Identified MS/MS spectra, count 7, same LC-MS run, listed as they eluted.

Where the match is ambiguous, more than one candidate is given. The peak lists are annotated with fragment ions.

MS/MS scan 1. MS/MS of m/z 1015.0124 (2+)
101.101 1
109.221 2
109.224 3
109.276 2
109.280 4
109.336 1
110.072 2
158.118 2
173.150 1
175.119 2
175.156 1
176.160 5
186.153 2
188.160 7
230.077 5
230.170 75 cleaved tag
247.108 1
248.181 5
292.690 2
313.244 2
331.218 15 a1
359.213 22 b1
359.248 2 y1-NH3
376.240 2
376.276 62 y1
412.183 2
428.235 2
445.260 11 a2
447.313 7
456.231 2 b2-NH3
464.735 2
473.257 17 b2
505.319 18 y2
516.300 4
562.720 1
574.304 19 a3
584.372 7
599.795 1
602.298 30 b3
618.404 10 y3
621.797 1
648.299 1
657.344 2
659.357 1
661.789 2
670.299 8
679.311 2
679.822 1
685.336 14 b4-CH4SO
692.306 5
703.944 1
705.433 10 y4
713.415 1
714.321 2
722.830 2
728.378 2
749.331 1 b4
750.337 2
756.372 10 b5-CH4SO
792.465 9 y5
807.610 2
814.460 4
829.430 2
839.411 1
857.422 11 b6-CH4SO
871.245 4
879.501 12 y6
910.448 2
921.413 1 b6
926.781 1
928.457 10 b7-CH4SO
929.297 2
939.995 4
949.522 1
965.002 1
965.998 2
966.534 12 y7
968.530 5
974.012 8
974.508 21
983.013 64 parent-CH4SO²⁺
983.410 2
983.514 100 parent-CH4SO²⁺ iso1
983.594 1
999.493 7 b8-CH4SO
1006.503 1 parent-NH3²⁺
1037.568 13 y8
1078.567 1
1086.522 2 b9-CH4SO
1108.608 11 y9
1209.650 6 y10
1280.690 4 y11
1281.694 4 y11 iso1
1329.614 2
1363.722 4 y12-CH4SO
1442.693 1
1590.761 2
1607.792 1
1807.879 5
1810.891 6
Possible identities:
* [TMT6plex]-ENEM[Oxidation]ATAASSSSLEK[TMT6plex] | 0.99
Theoretical neutral mass: 2028.0087 Da
Precursor error: +0.8 ppm

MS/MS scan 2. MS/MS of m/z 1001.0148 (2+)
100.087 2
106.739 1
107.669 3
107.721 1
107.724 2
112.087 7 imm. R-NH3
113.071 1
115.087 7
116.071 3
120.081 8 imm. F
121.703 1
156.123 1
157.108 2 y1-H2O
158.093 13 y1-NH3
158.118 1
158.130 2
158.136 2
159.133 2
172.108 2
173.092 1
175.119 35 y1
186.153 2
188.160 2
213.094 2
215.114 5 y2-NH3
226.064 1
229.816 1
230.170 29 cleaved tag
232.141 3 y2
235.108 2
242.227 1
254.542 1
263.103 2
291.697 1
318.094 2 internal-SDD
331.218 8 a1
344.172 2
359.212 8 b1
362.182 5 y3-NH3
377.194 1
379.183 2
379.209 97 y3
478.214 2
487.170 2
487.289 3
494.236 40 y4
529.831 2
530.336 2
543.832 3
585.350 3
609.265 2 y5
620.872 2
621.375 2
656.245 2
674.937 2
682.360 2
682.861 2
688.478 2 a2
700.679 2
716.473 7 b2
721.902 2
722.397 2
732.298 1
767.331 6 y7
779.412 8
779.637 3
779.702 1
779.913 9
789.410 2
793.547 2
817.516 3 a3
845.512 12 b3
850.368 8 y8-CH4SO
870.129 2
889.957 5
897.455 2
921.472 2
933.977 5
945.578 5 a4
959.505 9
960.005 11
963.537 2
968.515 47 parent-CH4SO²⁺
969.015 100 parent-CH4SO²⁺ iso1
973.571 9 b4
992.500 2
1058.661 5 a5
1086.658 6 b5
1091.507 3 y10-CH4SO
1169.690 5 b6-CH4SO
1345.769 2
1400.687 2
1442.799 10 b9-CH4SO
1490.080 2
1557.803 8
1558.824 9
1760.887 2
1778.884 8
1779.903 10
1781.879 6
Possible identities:
* [TMT6plex]-EK[TMT6plex]EQLM[Oxidation]ASDDFGR isolated at M+1 | 0.99
Theoretical neutral mass: 1999.0086 Da
Protein: Spectrin alpha chain, non-erythrocytic 1 (Sptan1, P16546)

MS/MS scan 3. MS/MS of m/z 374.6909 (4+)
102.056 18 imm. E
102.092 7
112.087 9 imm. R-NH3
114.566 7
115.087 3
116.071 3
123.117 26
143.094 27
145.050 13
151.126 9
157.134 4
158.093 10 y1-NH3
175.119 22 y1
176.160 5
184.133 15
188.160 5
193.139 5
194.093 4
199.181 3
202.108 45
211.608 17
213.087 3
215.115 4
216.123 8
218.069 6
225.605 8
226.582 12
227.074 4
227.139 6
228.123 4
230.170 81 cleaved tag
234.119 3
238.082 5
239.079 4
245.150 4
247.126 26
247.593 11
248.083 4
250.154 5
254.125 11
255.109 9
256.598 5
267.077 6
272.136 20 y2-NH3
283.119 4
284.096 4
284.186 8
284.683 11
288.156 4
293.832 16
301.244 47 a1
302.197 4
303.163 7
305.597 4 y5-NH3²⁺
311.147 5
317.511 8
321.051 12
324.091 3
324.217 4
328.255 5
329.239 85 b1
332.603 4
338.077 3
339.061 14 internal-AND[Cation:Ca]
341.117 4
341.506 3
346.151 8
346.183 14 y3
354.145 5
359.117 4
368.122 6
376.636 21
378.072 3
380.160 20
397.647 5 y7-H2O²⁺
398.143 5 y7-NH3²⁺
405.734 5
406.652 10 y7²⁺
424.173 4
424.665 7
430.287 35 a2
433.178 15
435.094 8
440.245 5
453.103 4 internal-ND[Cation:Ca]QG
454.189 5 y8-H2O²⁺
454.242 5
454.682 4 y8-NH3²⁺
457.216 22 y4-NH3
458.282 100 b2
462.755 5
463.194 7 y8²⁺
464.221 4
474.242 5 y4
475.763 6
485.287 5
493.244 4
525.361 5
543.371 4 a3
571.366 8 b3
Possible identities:
* [TMT6plex]-VEIIANDQGNR with a calcium ion in place of two protons (+37.947 Da) (unlocalised) | 0.90

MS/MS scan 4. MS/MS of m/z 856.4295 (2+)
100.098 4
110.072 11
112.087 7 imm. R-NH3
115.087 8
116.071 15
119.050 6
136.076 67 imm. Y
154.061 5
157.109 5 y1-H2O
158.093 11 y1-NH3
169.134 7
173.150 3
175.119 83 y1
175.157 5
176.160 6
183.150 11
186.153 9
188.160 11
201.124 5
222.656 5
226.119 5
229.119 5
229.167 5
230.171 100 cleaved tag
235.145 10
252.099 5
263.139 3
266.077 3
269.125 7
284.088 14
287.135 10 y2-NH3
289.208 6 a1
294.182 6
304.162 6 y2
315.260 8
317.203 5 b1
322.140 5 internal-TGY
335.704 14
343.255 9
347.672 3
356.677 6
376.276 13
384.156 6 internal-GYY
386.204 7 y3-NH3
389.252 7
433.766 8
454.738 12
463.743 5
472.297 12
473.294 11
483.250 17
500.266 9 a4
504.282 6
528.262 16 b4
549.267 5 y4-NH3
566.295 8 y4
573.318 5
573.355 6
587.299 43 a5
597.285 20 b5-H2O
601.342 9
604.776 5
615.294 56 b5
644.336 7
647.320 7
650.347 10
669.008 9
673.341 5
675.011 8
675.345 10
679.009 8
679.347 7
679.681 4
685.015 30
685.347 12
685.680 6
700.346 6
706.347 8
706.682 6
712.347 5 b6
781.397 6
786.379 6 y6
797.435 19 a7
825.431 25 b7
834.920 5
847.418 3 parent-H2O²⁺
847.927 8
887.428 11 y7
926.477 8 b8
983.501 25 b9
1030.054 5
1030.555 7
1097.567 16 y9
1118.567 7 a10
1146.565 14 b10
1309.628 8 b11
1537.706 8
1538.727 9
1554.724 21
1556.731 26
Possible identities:
* [TMT6plex]-SD[Dehydrated]GGSPITGYYVER | 0.85
* another sequence or form | 0.15
Theoretical neutral mass: 1710.8416 Da
Precursor error: +1.7 ppm
Protein: Titin (Ttn, A2ASS6)

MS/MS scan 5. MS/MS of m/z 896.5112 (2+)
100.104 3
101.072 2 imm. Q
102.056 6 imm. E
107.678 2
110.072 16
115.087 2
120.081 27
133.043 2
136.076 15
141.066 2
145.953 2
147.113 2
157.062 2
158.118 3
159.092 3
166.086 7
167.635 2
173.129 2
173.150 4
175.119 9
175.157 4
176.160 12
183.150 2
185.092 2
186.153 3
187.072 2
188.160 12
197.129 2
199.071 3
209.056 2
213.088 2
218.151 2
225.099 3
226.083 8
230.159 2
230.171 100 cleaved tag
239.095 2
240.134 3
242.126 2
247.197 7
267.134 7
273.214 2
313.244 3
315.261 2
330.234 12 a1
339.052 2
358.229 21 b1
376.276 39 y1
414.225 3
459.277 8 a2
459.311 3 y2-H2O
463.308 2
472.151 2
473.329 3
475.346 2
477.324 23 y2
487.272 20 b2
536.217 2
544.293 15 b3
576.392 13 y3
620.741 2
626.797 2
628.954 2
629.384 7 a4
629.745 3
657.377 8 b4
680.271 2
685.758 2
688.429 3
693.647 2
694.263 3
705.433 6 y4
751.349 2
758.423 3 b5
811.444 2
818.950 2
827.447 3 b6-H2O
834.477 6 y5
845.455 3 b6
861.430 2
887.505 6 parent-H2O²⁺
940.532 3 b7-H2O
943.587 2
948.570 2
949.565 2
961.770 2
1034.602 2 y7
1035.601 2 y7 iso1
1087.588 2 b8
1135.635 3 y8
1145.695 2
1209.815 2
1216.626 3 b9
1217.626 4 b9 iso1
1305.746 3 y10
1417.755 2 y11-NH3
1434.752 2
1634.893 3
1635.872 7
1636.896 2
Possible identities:
* [TMT6plex]-QEGLTSIEEVTK[TMT6plex] | 0.99
Theoretical neutral mass: 1791.0031 Da
Precursor error: +2.6 ppm
Protein: Plectin (Plec, Q9QXS1)

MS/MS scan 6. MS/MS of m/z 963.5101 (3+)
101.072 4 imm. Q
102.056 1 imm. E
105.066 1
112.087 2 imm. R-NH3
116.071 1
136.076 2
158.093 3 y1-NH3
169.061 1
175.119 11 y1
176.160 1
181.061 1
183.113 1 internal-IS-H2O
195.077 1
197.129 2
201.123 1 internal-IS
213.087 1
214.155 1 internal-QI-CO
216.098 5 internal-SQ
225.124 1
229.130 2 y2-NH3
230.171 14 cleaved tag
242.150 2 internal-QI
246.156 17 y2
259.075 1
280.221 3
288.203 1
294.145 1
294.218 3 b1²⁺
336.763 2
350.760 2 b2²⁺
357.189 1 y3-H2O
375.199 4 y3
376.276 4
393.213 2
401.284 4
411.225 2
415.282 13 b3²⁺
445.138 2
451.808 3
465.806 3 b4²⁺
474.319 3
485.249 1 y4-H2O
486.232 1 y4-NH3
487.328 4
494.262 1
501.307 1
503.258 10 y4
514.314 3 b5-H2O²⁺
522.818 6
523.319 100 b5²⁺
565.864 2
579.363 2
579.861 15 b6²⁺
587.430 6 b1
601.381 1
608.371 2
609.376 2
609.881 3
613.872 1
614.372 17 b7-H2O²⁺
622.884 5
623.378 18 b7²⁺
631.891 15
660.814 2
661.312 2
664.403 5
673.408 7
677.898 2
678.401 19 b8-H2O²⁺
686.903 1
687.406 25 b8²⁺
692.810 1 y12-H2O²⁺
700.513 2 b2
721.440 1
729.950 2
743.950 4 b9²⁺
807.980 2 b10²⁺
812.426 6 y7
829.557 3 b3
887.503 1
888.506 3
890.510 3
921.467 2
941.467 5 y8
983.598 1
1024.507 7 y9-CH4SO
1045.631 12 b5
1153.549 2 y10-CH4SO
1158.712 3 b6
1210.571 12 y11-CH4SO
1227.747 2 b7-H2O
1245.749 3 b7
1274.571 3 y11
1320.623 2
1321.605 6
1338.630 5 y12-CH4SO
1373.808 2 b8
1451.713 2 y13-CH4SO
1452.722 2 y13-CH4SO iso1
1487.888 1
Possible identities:
* [TMT6plex]-K[TMT6plex]LETDISQIQGEM[Oxidation]ED[Dehydrated]IVQEAR | 0.85
* another sequence or form | 0.15
Theoretical neutral mass: 2887.5003 Da
Precursor error: +2.8 ppm

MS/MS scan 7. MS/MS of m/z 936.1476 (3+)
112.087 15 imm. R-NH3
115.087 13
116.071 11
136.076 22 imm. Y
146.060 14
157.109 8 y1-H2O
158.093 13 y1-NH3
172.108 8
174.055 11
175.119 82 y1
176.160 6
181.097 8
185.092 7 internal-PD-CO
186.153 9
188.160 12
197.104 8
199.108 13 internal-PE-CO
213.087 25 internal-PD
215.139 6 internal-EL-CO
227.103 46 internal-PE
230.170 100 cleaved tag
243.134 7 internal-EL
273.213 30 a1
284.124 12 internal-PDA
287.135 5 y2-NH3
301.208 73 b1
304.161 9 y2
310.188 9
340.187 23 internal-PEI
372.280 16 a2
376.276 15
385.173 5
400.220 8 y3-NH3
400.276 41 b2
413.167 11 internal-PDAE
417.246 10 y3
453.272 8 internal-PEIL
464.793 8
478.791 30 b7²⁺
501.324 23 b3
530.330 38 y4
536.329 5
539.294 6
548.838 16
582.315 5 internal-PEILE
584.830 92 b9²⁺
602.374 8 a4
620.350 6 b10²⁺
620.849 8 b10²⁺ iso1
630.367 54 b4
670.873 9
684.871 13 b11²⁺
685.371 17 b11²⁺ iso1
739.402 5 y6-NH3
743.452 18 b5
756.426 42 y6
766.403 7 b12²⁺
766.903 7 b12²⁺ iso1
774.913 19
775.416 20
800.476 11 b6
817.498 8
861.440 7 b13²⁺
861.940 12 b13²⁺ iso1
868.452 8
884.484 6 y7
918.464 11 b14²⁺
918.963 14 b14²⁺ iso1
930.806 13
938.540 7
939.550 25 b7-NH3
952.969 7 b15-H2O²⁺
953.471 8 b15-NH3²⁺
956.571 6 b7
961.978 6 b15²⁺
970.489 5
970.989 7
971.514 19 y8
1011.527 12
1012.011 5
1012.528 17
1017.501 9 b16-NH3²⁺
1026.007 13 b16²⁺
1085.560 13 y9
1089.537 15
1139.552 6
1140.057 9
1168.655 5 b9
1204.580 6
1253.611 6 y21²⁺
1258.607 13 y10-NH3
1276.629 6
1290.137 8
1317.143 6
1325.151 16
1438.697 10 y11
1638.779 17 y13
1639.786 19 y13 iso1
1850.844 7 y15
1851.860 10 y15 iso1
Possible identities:
* [TMT6plex]-AVTELGRPDAEYW[Trp->Kynurenin]NSQPEILER | 0.90
Theoretical neutral mass: 2805.4136 Da
Precursor error: +2.6 ppm

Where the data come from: The sample derives from Mus musculus. The enzyme used for digestion was trypsin. MS/MS on Q Exactive, fragmentation by HCD.